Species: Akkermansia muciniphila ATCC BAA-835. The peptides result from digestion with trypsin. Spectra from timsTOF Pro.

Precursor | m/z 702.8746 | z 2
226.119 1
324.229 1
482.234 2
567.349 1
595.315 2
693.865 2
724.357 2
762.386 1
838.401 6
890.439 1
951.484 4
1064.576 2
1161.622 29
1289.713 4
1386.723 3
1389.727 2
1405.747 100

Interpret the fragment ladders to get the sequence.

From precursor m/z 702.8746 and charge 2+, the neutral mass comes to 1403.735 Da.

The y ladder begins at 19.018 (water plus a proton) and is read from the C-terminus:
y(n) 482.234: +463.216 = an unresolved gap
y(n) 595.315: +113.081 = L/I
y(n) 724.357: +129.042 = E
y(n) 838.401: +114.044 = N
y(n) 951.484: +113.083 = L/I
y(n) 1064.576: +113.092 = L/I
y(n) 1161.622: +97.046 = P
y(n) 1289.713: +128.091 = K
End of the y ladder to MH+: 115.03 = D

What the steps support is DKPLLNEL<gap 463.216>; they leave the rest open. Mass does not tell L from I, so L stands for either.

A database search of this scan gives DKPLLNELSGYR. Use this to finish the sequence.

Gap 463.216 -> SGYR (463.218)
The whole peptide comes to 1403.741 Da, against 1403.735 measured.

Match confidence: firm, 99%
Fragment assignments:
- y10, 1161.622
- y7, 838.401
- y8, 951.484
- y11, 1289.713
- y5, 595.315
- p-H2O++, 693.865
- y6, 724.357
- y9, 1064.576
- y4, 482.234
- b5, 567.349
- int PLL, 324.229
- b2-H2O, 226.119